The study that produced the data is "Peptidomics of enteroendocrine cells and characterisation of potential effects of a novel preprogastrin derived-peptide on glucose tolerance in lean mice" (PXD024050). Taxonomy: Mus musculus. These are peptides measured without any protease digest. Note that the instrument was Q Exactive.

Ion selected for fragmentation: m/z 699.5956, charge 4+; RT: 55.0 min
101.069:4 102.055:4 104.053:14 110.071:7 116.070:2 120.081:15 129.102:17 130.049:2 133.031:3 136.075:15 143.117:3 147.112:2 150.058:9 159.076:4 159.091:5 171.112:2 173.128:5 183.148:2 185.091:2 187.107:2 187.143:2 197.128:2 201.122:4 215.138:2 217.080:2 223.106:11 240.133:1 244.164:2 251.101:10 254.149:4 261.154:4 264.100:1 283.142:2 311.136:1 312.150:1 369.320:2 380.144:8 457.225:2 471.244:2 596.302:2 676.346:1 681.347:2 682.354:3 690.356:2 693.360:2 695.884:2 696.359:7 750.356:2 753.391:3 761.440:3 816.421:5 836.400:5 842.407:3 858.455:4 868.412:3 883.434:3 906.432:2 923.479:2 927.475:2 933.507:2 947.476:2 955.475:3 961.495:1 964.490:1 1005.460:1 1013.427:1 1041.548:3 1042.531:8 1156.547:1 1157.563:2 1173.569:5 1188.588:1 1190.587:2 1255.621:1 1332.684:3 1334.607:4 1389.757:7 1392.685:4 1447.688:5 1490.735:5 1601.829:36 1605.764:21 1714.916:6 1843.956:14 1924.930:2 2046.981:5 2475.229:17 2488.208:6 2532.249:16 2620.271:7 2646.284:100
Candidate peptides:
1. ASLSELHC(cam)DKLHVDPENFRLLGNM (probable)
Modifications: carbamidomethylation on C8
Elemental formula: C120H191N35O38S2
Mass error: +0.1 ppm
Intensity explained: 48%
Backbone bonds with an ion: 9 of 23
Stretches of unproven order: A1-S2, L3-D9, K10-V13, P15-E16, N17-R19
Annotated peaks:
150.06 y1
264.10 y2
964.49 y8
1190.59 y10
159.08 b2
1013.43 b9
1490.74 b13
1605.76 b14
750.36 b19(3+)
2475.23 b21
2532.25 b22
2646.28 b23
947.48 y8-NH3
1173.57 y10-NH3
2620.27 y22-NH3
254.15 b3-H2O
244.16 a3
143.12 int LG-CO
171.11 int LG
173.13 int SL-CO
201.12 int SL
217.08 int SE
102.06 imm(E)
104.05 imm(M)
110.07 imm(H)
120.08 imm(F)